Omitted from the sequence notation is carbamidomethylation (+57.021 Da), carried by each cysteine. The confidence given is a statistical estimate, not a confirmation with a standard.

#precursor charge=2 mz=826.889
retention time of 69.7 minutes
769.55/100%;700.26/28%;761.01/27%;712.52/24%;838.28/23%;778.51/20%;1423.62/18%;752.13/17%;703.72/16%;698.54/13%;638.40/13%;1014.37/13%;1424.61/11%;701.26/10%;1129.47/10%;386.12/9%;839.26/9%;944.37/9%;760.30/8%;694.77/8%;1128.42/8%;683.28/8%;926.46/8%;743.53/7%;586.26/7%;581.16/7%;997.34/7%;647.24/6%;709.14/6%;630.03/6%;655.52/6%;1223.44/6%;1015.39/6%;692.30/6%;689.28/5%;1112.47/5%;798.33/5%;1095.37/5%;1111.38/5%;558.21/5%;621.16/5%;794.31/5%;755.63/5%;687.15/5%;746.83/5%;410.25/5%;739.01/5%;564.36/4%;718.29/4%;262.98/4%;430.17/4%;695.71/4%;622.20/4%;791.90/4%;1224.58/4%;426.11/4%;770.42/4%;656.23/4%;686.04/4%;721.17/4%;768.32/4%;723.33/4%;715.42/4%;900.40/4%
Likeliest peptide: DFFNGKEPCKSINP (very strong)
Chemical formula: C73H109N19O23S
Calculated monoisotopic mass: 1651.7664 Da
Share of listed intensity explained: 52%
Cleavages seen: 10 of 13
Observed mass: 1651.763 Da
Stretches of unproven order: D1-F2, S11-I12, N13-P14
Assignments: 262.98 [b2+]; 410.25 [b3+]; 430.17 [y4+]; 558.21 [y5+]; 581.16 [b5+]; 692.30 [b6-NH3+]; 700.26 [y6-H2O+]; 709.14 [b6+]; 712.52 [b12++]; 718.29 [y6+]; 760.30 [y13-H2O++ or b13-H2O++]; 769.55 [y13++ or b13++]; 798.33 [y7-NH3+]; 838.28 [b7+]; 839.26 [b7+ iso1]; 926.46 [y8-H2O+]; 944.37 [y8+]; 1095.37 [b9+]; 1111.38 [y10-H2O+]; 1112.47 [y10-NH3+]; 1129.47 [y10+]; 1223.44 [b10+]; 1224.58 [b10+ iso1]; 1423.62 [b12+]; 1424.61 [b12+ iso1]

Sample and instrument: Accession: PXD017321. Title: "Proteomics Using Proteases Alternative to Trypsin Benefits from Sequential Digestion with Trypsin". Sample species: Schizosaccharomyces pombe OY26. The study compares proteases alternative to trypsin (elastase, AspN, GluC, chymotrypsin, proteinase K), alone or in sequential digestion with trypsin, for protein identification and sequence coverage in fission yeast whole cell lysates. The runs deposited here are replicate digests of one lysate with AspN or GluC. Protein digestion was performed with Asp-N. Instrument: LTQ Orbitrap Elite (fragmentation by CID). MS2 resolution: low (0.5 m/z tolerance).